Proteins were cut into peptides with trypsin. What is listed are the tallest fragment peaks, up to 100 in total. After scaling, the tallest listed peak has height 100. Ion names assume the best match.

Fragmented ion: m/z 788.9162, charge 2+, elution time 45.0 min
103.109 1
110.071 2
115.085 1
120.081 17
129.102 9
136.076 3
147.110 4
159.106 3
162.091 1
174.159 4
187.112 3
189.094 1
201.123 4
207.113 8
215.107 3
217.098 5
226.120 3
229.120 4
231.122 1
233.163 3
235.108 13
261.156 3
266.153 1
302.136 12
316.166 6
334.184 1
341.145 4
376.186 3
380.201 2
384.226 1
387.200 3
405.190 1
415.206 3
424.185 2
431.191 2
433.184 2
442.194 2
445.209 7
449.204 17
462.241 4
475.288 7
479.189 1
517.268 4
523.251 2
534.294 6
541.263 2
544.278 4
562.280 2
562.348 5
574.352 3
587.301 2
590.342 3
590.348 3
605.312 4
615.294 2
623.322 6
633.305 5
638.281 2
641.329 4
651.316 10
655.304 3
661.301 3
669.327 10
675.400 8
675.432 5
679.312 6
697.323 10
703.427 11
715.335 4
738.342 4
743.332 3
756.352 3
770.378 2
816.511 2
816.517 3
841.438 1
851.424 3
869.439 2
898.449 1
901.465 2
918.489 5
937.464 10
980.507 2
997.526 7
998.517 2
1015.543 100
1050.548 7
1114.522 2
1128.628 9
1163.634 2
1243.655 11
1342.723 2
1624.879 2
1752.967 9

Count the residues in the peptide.
Residue count: 14.

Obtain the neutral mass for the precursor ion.
The m/z less the proton mass (1.00728), all multiplied by 2, is 1575.818 Da.

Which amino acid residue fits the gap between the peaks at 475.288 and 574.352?
It works out to 99.064, which fits valine (V) (residue mass 99.068).

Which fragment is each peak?
147.11: y1; 475.29: y4; 574.35: y5; 675.40: y6; 918.49: y8; 1015.54: y9; 1128.63: y10; 1243.66: y11; 1342.72: y12; 235.11: b2; 449.20: b4; 129.10: y1-H2O; 901.47: y8-NH3; 997.53: y9-H2O; 998.52: y9-NH3; 217.10: b2-H2O; 316.17: b3-H2O; 431.19: b4-H2O; 544.28: b5-H2O; 641.33: b6-H2O; 770.38: b7-NH3; 207.11: a2; 201.12: int TV; 226.12: int PQ; 229.12: int DL; 302.14: int SVD; 341.15: int PQD; 442.19: int PQDT; 541.26: int PQDTV; 655.30: int PQDTVN; 120.08: F immonium

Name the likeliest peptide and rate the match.
1) FSVDLPQDTVNTLK: 99%

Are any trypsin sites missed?
No site was missed.

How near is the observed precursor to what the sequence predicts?
The mass error is +2.2 ppm, as the calculated m/z is 788.9145.

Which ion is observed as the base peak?
m/z 1015.543 is due to y9, that is, the last 9 residues (PQDTVNTLK), charge 1+.

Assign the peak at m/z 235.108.
The peak at m/z 235.108 belongs to b2, i.e. the first 2 residues (FS), charge 1+.